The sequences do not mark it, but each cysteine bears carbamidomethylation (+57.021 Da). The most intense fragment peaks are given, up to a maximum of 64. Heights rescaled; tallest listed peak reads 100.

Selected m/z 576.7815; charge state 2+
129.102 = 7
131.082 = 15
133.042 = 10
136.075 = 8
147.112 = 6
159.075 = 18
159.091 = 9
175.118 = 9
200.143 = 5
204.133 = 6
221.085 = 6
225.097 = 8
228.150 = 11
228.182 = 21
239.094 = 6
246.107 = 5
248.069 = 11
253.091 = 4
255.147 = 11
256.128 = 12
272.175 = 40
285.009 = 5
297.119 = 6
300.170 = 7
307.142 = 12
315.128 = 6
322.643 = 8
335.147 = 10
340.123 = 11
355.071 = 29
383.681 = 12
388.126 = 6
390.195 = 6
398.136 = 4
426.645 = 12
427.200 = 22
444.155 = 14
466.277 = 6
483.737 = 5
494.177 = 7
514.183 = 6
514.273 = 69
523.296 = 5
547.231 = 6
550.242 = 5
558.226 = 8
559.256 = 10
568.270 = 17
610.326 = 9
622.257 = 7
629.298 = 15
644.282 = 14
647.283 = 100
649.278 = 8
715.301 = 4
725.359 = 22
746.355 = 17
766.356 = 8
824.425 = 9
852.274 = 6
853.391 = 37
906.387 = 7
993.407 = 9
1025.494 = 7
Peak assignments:
175.118 y(1) +R
514.273 y(4) +PQN
629.298 y(5) +D
766.356 y(6) +H
383.681 y(6) 2+
853.391 y(7) +S
427.200 y(7) 2+
483.737 y(8) 2+ +I
300.170 b(2) +WI
272.175 a(2)
568.270 prec-NH3 2+
340.123 int SHD
159.091 imm W
Candidate: WISHDPQNR
Probability correct: 0.99
Elemental formula: C50H73N17O15
Monoisotopic mass: 1151.5472 Da
Error: +1.1 ppm
Share of listed intensity explained: 32%
Cleavages seen: 6 of 8
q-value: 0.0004
From protein: Kelch-like protein 10 (KLHL10, A0A9L0SW54)
Position in protein: 210-218
Organism: Equus caballus
Observed mass: 1151.548 Da
Probable second peptide in the scan: GAGGSVDSGPPPR (2+), giving y(4) 466.277, y(5) 523.296, y(6) 610.326, y(7) 725.359, y(8) 824.425, y(11) 1025.494

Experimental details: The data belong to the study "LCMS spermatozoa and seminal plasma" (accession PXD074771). Organism(s): Equus caballus. Sample details: material: spermatozoa (semen pellet). Peptides were generated by digestion with trypsin. Spectra were acquired by HCD fragmentation; the instrument was Q Exactive HF.